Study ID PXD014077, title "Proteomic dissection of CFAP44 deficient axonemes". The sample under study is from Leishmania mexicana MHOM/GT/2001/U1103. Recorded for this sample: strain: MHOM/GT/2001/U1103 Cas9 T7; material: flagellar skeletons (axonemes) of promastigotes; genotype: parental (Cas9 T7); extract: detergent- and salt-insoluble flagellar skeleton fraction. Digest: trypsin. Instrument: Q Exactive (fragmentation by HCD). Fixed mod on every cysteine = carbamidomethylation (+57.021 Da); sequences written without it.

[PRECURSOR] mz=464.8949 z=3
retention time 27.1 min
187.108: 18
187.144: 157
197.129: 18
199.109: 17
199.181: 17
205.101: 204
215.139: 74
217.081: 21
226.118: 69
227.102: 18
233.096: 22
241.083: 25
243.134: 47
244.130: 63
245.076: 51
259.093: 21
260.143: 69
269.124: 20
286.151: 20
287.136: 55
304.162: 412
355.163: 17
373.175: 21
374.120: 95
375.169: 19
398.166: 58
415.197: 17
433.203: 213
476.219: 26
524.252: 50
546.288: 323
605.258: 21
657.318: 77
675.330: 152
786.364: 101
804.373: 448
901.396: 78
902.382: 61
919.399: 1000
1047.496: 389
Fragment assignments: 919.399 (y7); 804.373 (y6); 304.162 (y2); 1047.496 (y8); 546.288 (y4); 433.203 (y3); 205.101 (int(TM-CO)); 187.144 (a2); 675.330 (y5); 786.364 (y6-H2O); 374.120 (int(DEE)); 901.396 (y7-H2O); 657.318 (y5-H2O); 215.139 (b2); 260.143 (int(MK)); 244.130 (int(KD)); 902.382 (y7-NH3); 287.136 (y2-NH3); 245.076 (int(DE)); 524.252 (y8++); 243.134 (int(EL)); 476.219 (int(TMKD)); 241.083 (int(EE-H2O)); 233.096 (int(TM)); 373.175 (int(KDE)); 259.093 (int(EE)); 217.081 (int(DE-CO)); 286.151 (y2-H2O); 375.169 (int(MKD)); 197.129 (b2-H2O); 355.163 (int(KDE-H2O)); 415.197 (y3-H2O)
Interpretation: ITMKDEELEER
Confidence: confident, 99%
Modified residues: none
Elemental formula: C57H97N15O23S
Calculated mass: 1391.6602 Da
Precursor error: +1.9 ppm
Intensity explained: 95%
Bond coverage: 8 of 10
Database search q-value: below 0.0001
Species: Leishmania mexicana
Order not shown by the fragments: I1-T2, E10-R11